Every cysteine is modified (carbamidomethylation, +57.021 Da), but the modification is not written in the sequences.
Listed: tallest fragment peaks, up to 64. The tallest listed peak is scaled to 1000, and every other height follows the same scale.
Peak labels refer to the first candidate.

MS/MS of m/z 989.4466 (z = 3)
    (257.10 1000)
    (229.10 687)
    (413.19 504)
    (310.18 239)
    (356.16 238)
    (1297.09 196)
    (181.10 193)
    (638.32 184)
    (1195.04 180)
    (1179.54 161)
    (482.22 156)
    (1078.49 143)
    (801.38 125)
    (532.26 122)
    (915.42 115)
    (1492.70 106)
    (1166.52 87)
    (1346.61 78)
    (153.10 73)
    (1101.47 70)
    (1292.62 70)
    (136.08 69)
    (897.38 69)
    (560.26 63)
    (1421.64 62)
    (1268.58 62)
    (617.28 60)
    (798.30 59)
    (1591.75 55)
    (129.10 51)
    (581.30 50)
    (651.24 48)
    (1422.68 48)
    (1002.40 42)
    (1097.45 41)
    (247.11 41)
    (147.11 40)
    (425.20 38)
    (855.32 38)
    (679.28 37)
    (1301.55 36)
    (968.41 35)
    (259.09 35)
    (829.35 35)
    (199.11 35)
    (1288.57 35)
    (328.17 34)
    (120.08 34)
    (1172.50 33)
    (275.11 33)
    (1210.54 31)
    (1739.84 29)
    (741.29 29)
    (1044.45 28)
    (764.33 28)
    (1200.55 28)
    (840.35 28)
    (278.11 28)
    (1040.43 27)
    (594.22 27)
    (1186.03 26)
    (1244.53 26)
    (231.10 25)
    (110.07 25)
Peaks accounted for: 257.10 = b2-H2O+, 413.19 = b4-H2O+, 310.18 = y2+, 356.16 = b3-H2O+, 1297.09 = y23++, 638.32 = y6+, 1195.04 = y21++, 1179.54 = y10+, 482.22 = y4+, 1078.49 = y9+, 801.38 = y7+, 915.42 = y8+, 1492.70 = y13+, 1166.52 = y20++, 1346.61 = y24++, 1292.62 = y11+, 136.08 = immonium Y, 560.26 = b5-H2O+, 1421.64 = y12+, 1268.58 = y22++, 617.28 = b6-H2O+, 1591.75 = y14+, 129.10 = y1-H2O+, 581.30 = y5+, 247.11 = a2+, 147.11 = y1+, 425.20 = y3+, 679.28 = b12-H2O++, 1288.57 = y23-NH3++, 120.08 = immonium F, 275.11 = b2+, 741.29 = internal PEDDHF, 764.33 = b14-H2O++, 278.11 = internal YN, 594.22 = internal PEDDH, 1186.03 = y21-H2O++, 110.07 = immonium H
Best candidate: [Acetyl]-TMVGFGPEDDHFVAELTYNYGVGDYK, 99%
Modified residues: acetylation on the N-terminus
Elemental formula: C135H188N30O44S
Calculated mass: 2965.3116 Da
Backbone bonds with an ion: 19 of 25
Protein match: Glyoxalase domain-containing protein 4 (GLOD4, Q9HC38)
Order taken from the database: T1-M2, P7-F12

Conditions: Sampled organism(s): Homo sapiens. For digestion, trypsin was used. Fragmented using HCD.